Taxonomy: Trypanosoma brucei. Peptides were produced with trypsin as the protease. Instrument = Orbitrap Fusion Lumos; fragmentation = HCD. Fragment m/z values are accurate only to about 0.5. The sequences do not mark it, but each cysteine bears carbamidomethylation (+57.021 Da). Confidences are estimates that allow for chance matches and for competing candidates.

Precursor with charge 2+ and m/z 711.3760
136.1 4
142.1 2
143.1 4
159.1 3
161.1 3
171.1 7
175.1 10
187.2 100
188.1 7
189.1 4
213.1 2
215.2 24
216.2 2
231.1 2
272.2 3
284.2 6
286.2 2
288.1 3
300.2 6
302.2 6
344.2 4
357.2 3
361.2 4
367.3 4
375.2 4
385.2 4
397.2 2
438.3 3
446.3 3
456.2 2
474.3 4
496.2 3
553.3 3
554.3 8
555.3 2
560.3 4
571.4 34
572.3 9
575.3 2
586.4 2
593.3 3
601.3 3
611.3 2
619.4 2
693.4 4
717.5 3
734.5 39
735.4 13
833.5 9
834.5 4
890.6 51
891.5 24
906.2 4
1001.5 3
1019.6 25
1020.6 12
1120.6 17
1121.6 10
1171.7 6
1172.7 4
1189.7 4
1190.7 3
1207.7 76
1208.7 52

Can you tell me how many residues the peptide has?
Its length is 12 residues.

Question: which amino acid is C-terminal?
Residue: arginine (R).

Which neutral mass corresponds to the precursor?
It is 1420.737 Da, since (m/z − 1.00728) × 2 gives that value.

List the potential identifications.
1) TISTEGVYPLWR (99%)

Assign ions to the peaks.
- Imm-Y, 136.1
- Imm-W, 159.1
- y1, 175.1
- a2, 187.2
- b2, 215.2
- b3-18, 284.2
- b3, 302.2
- y2-17, 344.2
- y2, 361.2
- a4, 375.2
- b4-18, 385.2
- y3, 474.3
- y4-18, 553.3
- y4-17, 554.3
- y4-17 13C, 555.3
- y4, 571.4
- y4 13C, 572.3
- y5-17, 717.5
- y5, 734.5
- y5 13C, 735.4
- y6, 833.5
- y6 13C, 834.5
- y7, 890.6
- y7 13C, 891.5
- y8-18, 1001.5
- y8, 1019.6
- y8 13C, 1020.6
- y9, 1120.6
- y9 13C, 1121.6
- y10-18, 1189.7
- y10, 1207.7
- y10 13C, 1208.7

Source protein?
ADP/ATP translocase (Tb10.61.1810, Q388C4), residues 68 to 79.

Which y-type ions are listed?
y1, y2, y3, y4, y5, y6, y7, y8, y9 and y10.